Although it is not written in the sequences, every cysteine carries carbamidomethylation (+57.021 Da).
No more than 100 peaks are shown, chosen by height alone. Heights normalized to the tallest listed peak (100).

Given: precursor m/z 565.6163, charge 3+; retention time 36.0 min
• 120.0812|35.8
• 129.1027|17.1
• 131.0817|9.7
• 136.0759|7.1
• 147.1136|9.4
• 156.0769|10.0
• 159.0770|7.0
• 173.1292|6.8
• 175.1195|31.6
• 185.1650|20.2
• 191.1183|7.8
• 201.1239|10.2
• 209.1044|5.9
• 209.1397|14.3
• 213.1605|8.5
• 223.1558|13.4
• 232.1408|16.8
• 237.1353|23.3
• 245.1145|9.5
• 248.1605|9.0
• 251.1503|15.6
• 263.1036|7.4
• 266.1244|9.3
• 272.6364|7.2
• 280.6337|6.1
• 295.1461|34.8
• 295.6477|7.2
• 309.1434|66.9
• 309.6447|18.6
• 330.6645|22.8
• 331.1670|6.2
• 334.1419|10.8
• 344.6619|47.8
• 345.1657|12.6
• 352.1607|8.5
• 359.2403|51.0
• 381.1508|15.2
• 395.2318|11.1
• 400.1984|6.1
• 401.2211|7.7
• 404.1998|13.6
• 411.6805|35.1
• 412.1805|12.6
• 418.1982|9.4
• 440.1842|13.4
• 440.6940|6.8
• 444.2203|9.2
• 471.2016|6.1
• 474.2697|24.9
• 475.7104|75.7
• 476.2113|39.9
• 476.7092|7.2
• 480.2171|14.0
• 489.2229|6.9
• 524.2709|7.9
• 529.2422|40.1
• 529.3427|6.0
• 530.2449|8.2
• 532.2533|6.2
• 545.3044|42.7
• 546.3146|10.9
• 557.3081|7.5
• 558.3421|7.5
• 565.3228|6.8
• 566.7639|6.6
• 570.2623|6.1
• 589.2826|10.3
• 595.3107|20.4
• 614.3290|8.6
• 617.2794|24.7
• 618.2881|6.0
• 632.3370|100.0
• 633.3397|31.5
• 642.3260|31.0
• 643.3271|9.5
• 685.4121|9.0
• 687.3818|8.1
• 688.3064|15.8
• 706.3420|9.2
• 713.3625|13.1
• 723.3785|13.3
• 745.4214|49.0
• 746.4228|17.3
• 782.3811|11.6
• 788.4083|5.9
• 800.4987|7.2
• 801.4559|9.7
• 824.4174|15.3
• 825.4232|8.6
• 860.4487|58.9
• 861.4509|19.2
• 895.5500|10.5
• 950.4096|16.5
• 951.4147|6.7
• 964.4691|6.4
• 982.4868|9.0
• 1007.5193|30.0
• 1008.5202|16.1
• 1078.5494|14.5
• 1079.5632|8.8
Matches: {"AGHDVHAFDLSADALR": "high"}
Formula: C73H111N23O24 | Calculated monoisotopic mass: 1693.8172 Da | Mass error: +5.8 ppm | Explained intensity: 62% | Bond coverage: 12 of 15 | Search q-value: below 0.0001 | Order not fixed by the main ion series: A1-H3, A14-L15
Peak assignments:
175.1195 → y1
359.2403 → y3
474.2697 → y4
545.3044 → y5
632.3370 → y6
745.4214 → y7
860.4487 → y8
1007.5193 → y9
1078.5494 → y10
266.1244 → b3
381.1508 → b4
480.2171 → b5
617.2794 → b6
309.1434 → b6^2
688.3064 → b7
344.6619 → b7^2
418.1982 → b8^2
950.4096 → b9
475.7104 → b9^2
532.2533 → b10^2
614.3290 → y6-18
706.3420 → y13-18^2
589.2826 → a6
131.0817 → SA-28 internal
159.0770 → SA internal
173.1292 → LS-28 internal
201.1239 → LS internal
209.1044 → HA internal
209.1397 → VH-28 internal
237.1353 → VH internal
263.1036 → FD internal
334.1419 → AFD internal
352.1607 → HDV internal
471.2016 → HAFD internal
489.2229 → HDVH internal
120.0812 → imm. F
309.6447 → b6^2+i
345.1657 → b7^2+i
476.2113 → b9^2+i
476.7092 → b9^2+2i
618.2881 → b6+i
633.3397 → y6+i
746.4228 → y7+i
861.4509 → y8+i
951.4147 → b9+i
1008.5202 → y9+i

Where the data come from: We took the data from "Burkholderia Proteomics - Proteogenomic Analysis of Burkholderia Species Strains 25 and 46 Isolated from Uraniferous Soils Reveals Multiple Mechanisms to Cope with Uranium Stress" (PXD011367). The analysed material came from Burkholderia sp. H5.7(2011). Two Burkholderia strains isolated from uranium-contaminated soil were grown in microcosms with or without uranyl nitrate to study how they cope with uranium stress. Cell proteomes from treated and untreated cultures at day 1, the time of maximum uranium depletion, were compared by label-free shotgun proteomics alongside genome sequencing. Recorded for this sample: strain: SRS-46; genome: SAMN08567954; material: cells; treatment: uranyl nitrate; dose: 1000 µM uranium; time: 1 day; medium: 4 M medium with 0.04% yeast extract. The proteins underwent trypsin digestion. What were the spectra measured on? Q Exactive.